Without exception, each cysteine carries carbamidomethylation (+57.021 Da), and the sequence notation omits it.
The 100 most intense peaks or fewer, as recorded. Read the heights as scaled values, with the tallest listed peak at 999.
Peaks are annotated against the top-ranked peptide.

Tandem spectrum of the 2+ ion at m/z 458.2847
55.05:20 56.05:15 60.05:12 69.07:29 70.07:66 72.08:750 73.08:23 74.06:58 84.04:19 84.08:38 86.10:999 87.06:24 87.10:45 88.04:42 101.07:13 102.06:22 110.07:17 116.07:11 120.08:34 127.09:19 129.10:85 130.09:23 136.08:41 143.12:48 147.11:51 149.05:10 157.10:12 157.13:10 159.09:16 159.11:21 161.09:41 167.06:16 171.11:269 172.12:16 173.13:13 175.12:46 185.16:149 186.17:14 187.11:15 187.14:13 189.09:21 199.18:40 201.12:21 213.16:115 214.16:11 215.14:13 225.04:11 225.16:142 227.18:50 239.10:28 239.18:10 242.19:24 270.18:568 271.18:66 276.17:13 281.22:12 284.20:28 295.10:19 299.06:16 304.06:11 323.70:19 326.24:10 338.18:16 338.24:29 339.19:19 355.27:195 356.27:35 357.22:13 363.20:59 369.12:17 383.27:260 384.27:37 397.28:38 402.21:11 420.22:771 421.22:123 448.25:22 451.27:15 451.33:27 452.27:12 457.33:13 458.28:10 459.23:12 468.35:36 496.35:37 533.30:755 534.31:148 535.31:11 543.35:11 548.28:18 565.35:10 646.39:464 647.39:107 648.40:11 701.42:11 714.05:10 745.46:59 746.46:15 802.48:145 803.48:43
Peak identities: 175.12 (y1); 276.17 (y2); 363.20 (y3); 420.22 (y4); 533.30 (y5); 646.39 (y6); 323.70 (y6^2); 745.46 (y7); 802.48 (y8); 171.11 (b2); 270.18 (b3); 383.27 (b4); 496.35 (b5); 402.21 (y4-H2O); 143.12 (a2); 242.19 (a3); 355.27 (a4); 468.35 (a5); 458.28 (precursor^2); 129.10 (int. GV-CO); 157.10 (int. GV); 161.09 (int. ST-CO); 185.16 (int. VI-CO); 189.09 (int. ST); 199.18 (int. IL-CO); 213.16 (int. VI); 227.18 (int. IL); 284.20 (int. ILG); 326.24 (int. VIL); 60.05 (imm(S)); 72.08 (imm(V)); 74.06 (imm(T)); 86.10 (imm(L/I)); 73.08 (imm(V) 13C); 87.10 (imm(L/I) 13C); 172.12 (b2 13C); 186.17 (int. VI-CO 13C); 214.16 (int. VI 13C); 271.18 (b3 13C); 356.27 (a4 13C); 384.27 (b4 13C); 421.22 (y4 13C); 534.31 (y5 13C); 535.31 (y5 13C2); 647.39 (y6 13C); 648.40 (y6 13C2); 746.46 (y7 13C); 803.48 (y8 13C)
Candidate: IGVILGSTR 99%
Mods: none | Theoretical neutral mass: 914.5549 Da | Mass error: -0.1 ppm | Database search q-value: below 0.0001 | Protein: Low temperature-responsive protein (CNAG_03185, J9VPN7) | Position in protein: 5-13

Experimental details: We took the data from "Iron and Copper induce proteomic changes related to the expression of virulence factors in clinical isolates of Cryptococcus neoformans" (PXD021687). The material is from Cryptococcus neoformans VNI. Protease: trypsin. Data acquired on Q Exactive HF.